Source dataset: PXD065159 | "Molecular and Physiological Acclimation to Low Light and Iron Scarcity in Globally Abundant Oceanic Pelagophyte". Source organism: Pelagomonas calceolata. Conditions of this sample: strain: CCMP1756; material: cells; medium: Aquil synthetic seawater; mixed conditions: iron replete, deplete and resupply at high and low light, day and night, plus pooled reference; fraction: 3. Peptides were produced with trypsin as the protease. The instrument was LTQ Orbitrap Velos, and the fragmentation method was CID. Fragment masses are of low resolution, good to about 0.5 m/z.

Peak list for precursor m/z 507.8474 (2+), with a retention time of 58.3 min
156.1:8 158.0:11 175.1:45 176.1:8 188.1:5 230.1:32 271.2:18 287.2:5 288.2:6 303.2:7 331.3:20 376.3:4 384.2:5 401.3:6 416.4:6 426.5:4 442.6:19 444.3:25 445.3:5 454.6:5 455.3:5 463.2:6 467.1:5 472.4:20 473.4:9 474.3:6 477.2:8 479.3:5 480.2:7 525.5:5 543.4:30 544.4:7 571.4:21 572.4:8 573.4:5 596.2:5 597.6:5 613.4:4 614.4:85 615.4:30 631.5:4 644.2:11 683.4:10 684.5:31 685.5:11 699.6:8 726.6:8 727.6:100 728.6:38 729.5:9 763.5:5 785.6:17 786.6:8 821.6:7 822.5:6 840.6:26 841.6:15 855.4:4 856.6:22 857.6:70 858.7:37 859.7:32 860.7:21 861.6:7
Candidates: {"(+229.16)-TIVALLR": "50%", "(+229.16)-TLVALLR": "50%"}
These differ only by I and L, which have the same mass.
Ion assignments (best match):
158.0,y1-NH3
175.1,y1
271.2,y2-NH3
288.2,y2
303.2,a1
331.3,b1
384.2,y3-NH3
401.3,y3
416.4,a2
444.3,b2
445.3,b2 isotope
455.3,y4-NH3
472.4,y4
525.5,b3-H2O
543.4,b3
544.4,b3 isotope
571.4,y5
572.4,y5 isotope
614.4,b4
615.4,b4 isotope
684.5,y6
685.5,y6 isotope
727.6,b5
728.6,b5 isotope
840.6,b6
841.6,b6 isotope